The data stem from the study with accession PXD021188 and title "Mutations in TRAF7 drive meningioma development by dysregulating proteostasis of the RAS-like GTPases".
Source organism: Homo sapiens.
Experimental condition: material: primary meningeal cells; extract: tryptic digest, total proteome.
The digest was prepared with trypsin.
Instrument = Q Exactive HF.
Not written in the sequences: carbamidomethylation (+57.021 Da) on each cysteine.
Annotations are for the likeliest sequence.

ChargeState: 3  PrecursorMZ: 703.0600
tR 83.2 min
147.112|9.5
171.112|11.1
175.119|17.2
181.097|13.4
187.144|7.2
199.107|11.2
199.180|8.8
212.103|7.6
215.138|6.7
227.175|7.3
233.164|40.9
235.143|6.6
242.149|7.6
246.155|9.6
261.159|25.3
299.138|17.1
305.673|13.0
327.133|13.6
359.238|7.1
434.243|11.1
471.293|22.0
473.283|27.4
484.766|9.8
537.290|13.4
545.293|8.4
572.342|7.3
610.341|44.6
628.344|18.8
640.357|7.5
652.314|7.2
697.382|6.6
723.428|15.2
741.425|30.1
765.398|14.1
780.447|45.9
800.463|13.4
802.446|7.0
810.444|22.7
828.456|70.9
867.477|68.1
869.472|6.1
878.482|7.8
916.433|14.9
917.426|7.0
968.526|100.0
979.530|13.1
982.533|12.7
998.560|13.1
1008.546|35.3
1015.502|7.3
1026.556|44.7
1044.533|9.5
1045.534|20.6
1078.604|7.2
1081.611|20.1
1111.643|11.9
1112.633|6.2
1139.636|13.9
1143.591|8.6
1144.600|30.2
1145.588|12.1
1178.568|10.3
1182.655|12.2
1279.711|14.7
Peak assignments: y(1) at 175.119; y(2) at 246.155; y(3) at 359.238; y(4) at 473.283; y(5) at 610.341; y(5)++ at 305.673; y(6) at 723.428; y(7) at 780.447; y(8) at 867.477; y(8)++ at 434.243; y(9) at 968.526; y(9)++ at 484.766; y(10) at 1081.611; y(11) at 1182.655; y(12) at 1279.711; y(12)++ at 640.357; b(5) at 628.344; b(6) at 741.425; b(7) at 828.456; b(9) at 1026.556; b(10) at 1139.636; b(7)-H2O at 810.444; b(9)-H2O at 1008.546; a(7) at 800.463; a(9) at 998.560; a(10) at 1111.643; prec-NH3+++ at 697.382; int(GL) at 171.112; int(PT-H2O) at 181.097; int(TL-CO) at 187.144; int(PT) at 199.107; int(TL) at 215.138
Top hit: LREQTLSPTITSGLHNIAR (confident, 99%)
Modified residues: none; Molecular formula: C90H155N29O29; Calculated monoisotopic mass: 2106.1546 Da; Matched intensity: 66%; Observed mass: 2106.158 Da